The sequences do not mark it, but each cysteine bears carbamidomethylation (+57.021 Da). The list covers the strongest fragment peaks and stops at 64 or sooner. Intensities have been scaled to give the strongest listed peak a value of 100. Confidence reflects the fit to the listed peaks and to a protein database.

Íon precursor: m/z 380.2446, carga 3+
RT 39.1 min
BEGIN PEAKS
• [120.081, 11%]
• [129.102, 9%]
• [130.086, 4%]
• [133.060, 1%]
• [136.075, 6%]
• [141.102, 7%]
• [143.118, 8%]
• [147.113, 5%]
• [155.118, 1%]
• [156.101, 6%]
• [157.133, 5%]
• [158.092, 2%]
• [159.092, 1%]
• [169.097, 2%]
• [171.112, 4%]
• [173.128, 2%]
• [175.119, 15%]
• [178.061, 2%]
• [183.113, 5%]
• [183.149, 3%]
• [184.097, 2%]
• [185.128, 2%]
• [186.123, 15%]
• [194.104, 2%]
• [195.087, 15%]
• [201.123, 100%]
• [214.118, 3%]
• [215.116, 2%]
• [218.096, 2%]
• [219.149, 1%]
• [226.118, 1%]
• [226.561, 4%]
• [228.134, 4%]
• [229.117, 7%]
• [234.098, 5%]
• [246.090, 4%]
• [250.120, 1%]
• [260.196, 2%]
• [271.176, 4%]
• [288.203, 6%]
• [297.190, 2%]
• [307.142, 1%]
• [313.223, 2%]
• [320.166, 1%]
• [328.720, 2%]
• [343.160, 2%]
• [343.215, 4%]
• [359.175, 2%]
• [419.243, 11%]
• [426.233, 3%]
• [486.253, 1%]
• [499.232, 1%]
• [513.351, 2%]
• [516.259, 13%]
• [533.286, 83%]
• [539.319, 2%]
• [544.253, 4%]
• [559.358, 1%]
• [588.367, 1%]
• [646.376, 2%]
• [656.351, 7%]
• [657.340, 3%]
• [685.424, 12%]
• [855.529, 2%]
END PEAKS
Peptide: IAVGIPAKEIK
Chance of being right: 0.90
Other candidates: n/a
Elemental formula: C53H95N13O14
Monoisotopic mass: 1137.7121 Da
Matched intensity: 11%
Cleavages seen: 6 of 10
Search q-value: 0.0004
Observed mass: 1137.712 Da
Ion assignments:
129.102	y1-H2O
130.086	y1-NH3
147.113	y1
157.133	a2
185.128	b2
260.196	y2
343.215	y6²⁺
588.367	y5
685.424	y6
855.529	y8

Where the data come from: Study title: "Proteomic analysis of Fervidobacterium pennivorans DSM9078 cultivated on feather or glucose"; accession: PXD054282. The sample comes from Fervidobacterium pennivorans DSM 9078. Conditions of this sample: strain: DSM 9078; genome: CP003260. Peptides were produced with trypsin as the protease. Measured on Orbitrap Exploris 480.